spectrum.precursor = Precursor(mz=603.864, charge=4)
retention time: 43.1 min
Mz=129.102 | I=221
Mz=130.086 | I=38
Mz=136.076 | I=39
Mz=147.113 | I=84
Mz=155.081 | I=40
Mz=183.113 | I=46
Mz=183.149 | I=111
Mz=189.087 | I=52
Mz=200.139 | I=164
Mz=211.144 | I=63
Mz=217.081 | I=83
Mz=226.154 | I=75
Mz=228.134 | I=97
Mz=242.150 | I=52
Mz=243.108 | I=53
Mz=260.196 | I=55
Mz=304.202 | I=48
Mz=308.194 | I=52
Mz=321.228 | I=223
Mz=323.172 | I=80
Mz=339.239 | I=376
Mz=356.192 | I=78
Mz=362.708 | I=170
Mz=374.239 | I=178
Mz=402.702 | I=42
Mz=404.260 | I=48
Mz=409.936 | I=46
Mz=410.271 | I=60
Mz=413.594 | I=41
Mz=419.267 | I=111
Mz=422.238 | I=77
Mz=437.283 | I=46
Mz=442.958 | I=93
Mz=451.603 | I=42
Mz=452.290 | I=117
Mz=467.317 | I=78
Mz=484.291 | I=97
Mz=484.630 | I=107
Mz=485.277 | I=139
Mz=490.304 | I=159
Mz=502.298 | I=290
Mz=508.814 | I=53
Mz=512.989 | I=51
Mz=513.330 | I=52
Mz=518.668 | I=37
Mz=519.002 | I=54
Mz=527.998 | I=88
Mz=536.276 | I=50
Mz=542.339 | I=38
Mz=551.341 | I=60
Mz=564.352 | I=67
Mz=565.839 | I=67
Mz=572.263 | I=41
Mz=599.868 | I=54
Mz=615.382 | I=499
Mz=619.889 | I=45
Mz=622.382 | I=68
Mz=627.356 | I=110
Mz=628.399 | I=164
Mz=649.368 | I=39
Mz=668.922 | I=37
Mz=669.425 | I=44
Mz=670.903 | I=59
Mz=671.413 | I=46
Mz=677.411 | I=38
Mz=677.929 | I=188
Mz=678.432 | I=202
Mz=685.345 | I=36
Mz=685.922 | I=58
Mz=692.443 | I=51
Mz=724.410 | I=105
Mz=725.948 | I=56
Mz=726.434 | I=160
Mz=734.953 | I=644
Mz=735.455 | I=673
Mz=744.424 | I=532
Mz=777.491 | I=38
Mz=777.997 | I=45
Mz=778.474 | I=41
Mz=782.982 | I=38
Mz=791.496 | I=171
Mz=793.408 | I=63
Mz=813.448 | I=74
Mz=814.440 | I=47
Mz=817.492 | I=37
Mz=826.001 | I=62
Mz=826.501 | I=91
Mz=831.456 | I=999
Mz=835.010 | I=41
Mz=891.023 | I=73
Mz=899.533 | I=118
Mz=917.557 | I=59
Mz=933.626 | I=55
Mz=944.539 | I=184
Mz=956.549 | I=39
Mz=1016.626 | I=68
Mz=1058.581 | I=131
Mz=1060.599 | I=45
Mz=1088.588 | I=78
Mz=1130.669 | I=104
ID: KPIPGAKKLPGPAVNLSEIQNIK
Reliability: confident
Next best: none
PTMs: none
Bond coverage: 15 of 22
From protein: Small muscular protein (SMPX, Q9UHP9)
Protein positions: 55-77
Taxon: Homo sapiens
Stretches of unproven order: K1-P2, P4-A6, K8-L9, P10-A13
What each peak is: 129.102 y1-H2O, 130.086 y1-NH3, 147.113 y1, 155.081 PG internal, 183.149 PI-CO internal, 189.087 SE-CO internal, 200.139 AK internal, 211.144 PI internal, 217.081 SE internal, 226.154 b2, 228.134 NL internal, 242.150 IQ internal, 243.108 QN internal, 260.196 y2, 308.194 y5++, 321.228 b3-H2O, 323.172 PGPA internal, 339.239 b3, 356.192 IQN internal, 374.239 y3, 419.267 b13+++, 422.238 PGPAV internal, 452.290 b14+++, 467.317 b9++, 484.291 y4-H2O, 485.277 y4-NH3, 490.304 b15+++, 502.298 y4, 527.998 b16+++, 564.352 b6, 615.382 y5, 619.889 b13-NH3++, 628.399 b13++, 668.922 b14-H2O++, 669.425 b14-H2O++ iso1, 677.929 b14++, 678.432 b14++ iso1, 692.443 b7, 725.948 b15-H2O++, 726.434 b15-NH3++, 734.953 b15++, 735.455 b15++ iso1, 744.424 y6, 782.982 b16-NH3++, 791.496 b16++, 813.448 y7-H2O, 826.001 b17-H2O++, 826.501 b17-NH3++, 831.456 y7, 835.010 b17++, 891.023 b18-NH3++, 899.533 b18++, 933.626 b9, 944.539 y8, 1058.581 y9

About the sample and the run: Sample species: Homo sapiens. The peptides come from proteins digested with trypsin. Peptide fragmentation: HCD.